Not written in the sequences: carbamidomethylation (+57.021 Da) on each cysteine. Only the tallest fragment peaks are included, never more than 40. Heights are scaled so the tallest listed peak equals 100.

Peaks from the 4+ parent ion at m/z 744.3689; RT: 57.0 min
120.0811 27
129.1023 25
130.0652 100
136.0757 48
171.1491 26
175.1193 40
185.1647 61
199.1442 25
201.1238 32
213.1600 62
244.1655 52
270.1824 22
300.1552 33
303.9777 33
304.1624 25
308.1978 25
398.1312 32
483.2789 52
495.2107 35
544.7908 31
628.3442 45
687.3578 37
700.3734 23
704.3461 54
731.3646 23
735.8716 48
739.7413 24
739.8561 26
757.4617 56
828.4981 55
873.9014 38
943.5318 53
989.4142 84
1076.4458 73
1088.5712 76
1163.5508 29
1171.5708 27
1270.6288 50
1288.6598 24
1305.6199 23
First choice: AHLDHIPDYTPPLLTTISPEQESDER
Assignment confidence: 0.90
Mods: none
Calculated monoisotopic mass: 2973.4356 Da
Error: +3.7 ppm
Organism: Homo sapiens
Measured neutral mass: 2973.446 Da
Order not shown by the fragments: A1-I6, P7-T10, P11-L13, L14-I17, P19-D24
What each peak is: imm Y 136.0757 | y(1) 175.1193 | y(2) 304.1624 | int. PPL 308.1978 | y(8)++ 495.2107 | b(6) 687.3578 | b(13)++ 735.8716 | prec-H2O++++ 739.8561 | y(8) 989.4142 | y(9) 1076.4458 | b(10) 1163.5508

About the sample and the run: organism=Homo sapiens. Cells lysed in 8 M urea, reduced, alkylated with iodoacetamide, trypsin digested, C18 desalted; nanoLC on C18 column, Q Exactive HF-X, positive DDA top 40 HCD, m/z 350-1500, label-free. Recorded for this sample: run type: blank. Enzyme: trypsin. Acquired with HCD fragmentation.